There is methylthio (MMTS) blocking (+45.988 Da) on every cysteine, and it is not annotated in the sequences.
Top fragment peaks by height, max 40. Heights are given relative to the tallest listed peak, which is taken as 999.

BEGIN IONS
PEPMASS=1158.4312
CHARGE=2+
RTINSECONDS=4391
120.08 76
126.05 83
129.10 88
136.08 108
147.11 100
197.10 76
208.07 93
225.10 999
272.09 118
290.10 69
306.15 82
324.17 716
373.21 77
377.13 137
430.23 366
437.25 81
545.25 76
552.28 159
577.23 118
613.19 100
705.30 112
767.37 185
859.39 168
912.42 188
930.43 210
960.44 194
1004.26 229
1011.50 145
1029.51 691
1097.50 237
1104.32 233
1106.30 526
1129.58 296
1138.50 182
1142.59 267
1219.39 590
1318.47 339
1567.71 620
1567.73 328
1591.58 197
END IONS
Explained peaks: 120.08 immonium F; 129.10 y1-H2O; 147.11 y1; 272.09 b3-H2O; 290.10 b3; 377.13 b4; 577.23 b6-H2O; 613.19 y5; 1004.26 y9-NH3; 1104.32 y10-H2O
ID: SSDSFAQSWVVTGDSCSDDCK [toss-up, 60%]; alternatively another sequence or form [toss-up, 40%]

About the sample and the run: The sample was taken from Acipenser baerii. Proteins were proteolysed with trypsin. Acquired on Orbitrap Exploris 480.